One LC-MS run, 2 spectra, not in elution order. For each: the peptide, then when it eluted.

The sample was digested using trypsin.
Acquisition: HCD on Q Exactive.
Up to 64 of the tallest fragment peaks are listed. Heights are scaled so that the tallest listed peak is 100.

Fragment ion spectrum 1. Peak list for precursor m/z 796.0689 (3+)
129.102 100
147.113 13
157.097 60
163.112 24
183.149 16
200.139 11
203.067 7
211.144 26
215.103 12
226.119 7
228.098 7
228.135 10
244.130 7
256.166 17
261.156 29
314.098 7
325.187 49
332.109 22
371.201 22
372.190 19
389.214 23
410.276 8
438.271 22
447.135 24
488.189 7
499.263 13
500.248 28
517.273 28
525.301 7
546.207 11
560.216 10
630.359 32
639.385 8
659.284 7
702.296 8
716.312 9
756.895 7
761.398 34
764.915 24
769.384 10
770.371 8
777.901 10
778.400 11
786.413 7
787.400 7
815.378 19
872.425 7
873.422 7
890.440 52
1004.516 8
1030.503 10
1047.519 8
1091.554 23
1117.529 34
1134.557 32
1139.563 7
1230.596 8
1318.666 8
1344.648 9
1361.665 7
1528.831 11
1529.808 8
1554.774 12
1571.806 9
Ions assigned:
y1	147.113
y2	261.156
y3	389.214
y4	517.273
y5	630.359
y6	761.398
y7	890.440
y8	1047.519
y9	1134.557
y13(2+)	786.413
b2	157.097
b3	256.166
b7	702.296
b8	815.378
b11	1139.563
y2-NH3	244.130
y3-H2O	371.201
y3-NH3	372.190
y4-H2O	499.263
y4-NH3	500.248
y7-H2O	872.425
y8-NH3	1030.503
y9-NH3	1117.529
y11-NH3	1344.648
y13-NH3(2+)	777.901
a2	129.102
internal LP-CO	183.149
internal LN-CO	200.139
internal DS	203.067
internal LP	211.144
internal VD	215.103
internal LN	228.135
internal DSE-H2O	314.098
internal PLN	325.187
internal DSE	332.109
internal LPLN	438.271
internal DSED	447.135
internal PLNIS	525.301
y13-NH3(2+) isotope	778.400
y7-H2O isotope	873.422
Matches:
1) GVVDSEDLPLNISR[Deamidated]EMLQQNK (good)
Retention time: 58.5 min

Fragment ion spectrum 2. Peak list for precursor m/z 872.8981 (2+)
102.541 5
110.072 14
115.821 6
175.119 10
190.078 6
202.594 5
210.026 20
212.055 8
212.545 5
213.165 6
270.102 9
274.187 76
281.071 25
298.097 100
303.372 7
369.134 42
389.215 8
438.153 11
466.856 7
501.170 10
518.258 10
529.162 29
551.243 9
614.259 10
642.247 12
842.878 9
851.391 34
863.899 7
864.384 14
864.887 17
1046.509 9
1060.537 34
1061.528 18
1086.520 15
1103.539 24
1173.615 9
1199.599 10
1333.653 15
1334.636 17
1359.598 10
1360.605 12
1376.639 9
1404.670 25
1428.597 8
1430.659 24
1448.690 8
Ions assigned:
y1	175.119
y2	274.187
y3	389.215
y4	518.258
y9	1046.509
y10	1103.539
y12	1376.639
b2	298.097
b3	369.134
b4	529.162
b5	642.247
y10-NH3	1086.520
y11-NH3	1199.599
y13-NH3	1430.659
a2	270.102
a4	501.170
p-H2O(2+)	863.899
p-NH3(2+)	864.384
Imm-H	110.072
p-NH3(2+) isotope	864.887
Matches:
1) C[Carbamidomethyl]HAC[Carbamidomethyl]IGGTNVR[Deamidated]EDVR (good)
Retention time: 32.9 min